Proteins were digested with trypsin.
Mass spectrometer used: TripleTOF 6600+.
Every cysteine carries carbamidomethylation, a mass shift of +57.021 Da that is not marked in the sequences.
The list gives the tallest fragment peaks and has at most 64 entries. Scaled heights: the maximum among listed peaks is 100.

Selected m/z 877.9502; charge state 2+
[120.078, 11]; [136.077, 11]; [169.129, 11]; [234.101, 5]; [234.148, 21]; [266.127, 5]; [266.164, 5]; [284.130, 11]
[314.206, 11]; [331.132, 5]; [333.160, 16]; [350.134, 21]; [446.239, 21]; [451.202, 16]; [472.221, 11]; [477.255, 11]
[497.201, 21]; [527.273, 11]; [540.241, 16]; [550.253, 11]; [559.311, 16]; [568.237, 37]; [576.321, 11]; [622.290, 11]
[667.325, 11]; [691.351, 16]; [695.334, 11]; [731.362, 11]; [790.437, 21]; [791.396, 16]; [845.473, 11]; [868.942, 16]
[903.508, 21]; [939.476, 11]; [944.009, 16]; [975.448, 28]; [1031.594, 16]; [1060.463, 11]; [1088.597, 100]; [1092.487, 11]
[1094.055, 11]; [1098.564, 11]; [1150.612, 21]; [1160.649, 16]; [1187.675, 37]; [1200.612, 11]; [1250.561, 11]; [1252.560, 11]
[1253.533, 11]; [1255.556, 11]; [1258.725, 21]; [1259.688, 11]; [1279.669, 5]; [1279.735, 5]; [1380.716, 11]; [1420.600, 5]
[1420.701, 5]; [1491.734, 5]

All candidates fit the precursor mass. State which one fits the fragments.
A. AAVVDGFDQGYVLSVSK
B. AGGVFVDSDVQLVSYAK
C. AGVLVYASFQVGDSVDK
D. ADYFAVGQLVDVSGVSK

The answer is D. b and y ions matched in the spectrum: 1 for A, 0 for B, 0 for C and 10 for D.

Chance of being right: 99%
Peak identities: immonium F 120.08; immonium Y 136.08; y2 234.15; b3 350.13; b4 497.20; y6-NH3 559.31; b5 568.24; y7 691.35; y8 790.44; prec-H2O++ 868.94; y9 903.51; y11 1088.60; y12 1187.68; y13 1258.73